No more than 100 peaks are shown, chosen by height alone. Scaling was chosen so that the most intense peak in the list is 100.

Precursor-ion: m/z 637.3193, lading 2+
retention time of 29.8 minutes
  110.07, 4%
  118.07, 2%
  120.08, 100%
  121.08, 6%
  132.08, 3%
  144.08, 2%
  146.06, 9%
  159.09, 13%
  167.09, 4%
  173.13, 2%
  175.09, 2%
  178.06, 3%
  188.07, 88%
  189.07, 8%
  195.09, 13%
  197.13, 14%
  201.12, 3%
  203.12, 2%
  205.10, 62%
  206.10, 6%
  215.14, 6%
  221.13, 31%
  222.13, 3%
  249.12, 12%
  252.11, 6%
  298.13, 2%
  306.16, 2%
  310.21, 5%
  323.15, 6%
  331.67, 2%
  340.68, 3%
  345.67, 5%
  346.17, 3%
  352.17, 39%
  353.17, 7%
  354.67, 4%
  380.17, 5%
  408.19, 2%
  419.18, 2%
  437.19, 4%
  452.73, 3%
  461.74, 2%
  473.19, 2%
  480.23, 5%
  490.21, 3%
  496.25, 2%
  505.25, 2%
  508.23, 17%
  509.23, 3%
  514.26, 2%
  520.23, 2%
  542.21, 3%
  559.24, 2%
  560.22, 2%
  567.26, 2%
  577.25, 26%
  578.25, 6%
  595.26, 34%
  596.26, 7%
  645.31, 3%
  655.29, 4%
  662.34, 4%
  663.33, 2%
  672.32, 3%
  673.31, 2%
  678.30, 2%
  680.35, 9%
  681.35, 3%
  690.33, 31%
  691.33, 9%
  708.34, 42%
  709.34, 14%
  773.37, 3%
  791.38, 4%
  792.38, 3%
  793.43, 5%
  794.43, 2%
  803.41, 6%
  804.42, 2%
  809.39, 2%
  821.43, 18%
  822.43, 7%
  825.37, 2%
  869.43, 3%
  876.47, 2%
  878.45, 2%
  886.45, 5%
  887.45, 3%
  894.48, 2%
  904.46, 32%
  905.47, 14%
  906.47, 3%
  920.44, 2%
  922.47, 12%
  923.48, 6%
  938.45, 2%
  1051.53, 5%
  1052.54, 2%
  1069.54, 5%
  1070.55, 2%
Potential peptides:
* GHGAGGASILTFW [0.99]
Mods: none
Molecular formula: C59H84N16O16
Calculated mass: 1272.6251 Da
Share of listed intensity explained: 78%
Bonds covered: 11 of 12
Cleavage: one end was not made by the enzyme
Matched peaks: 110.07 imm H, 120.08 imm F, 121.08 imm F 13C, 159.09 imm W, 167.09 a(2), 173.13 internal SI-CO, 195.09 b(2), 197.13 internal LT-H2O, 201.12 internal SI, 205.10 y(1), 206.10 y(1) 13C, 215.14 internal LT, 221.13 internal TF-CO, 222.13 internal TF-CO 13C, 249.12 internal TF, 252.11 b(3), 298.13 b(8)^2, 323.15 b(4), 345.67 b(9)-H2O^2, 346.17 b(9)-H2O^2 13C, 352.17 y(2), 353.17 y(2) 13C, 354.67 b(9)^2, 380.17 b(5), 419.18 b(6)-H2O, 437.19 b(6), 452.73 b(11)-H2O^2, 461.74 b(11)^2, 480.23 a(7), 490.21 b(7)-H2O, 508.23 b(7), 509.23 b(7) 13C, 567.26 a(8), 577.25 b(8)-H2O, 578.25 b(8)-H2O 13C, 595.26 b(8), 596.26 b(8) 13C, 680.35 a(9), 681.35 a(9) 13C, 690.33 b(9)-H2O, 691.33 b(9)-H2O 13C, 708.34 b(9), 709.34 b(9) 13C, 793.43 a(10), 794.43 a(10) 13C, 803.41 b(10)-H2O, 804.42 b(10)-H2O 13C, 821.43 b(10), 822.43 b(10) 13C, 894.48 y(8), 904.46 b(11)-H2O, 905.47 b(11)-H2O 13C, 906.47 b(11)-H2O 13C2, 922.47 b(11), 923.48 b(11) 13C, 1051.53 b(12)-H2O, 1052.54 b(12)-H2O 13C, 1069.54 b(12), 1070.55 b(12) 13C

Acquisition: The sample was prepared from Homo sapiens. Experimental condition: material: sputum. Proteins were digested with trypsin. Mass spectrometer used: Q Exactive HF.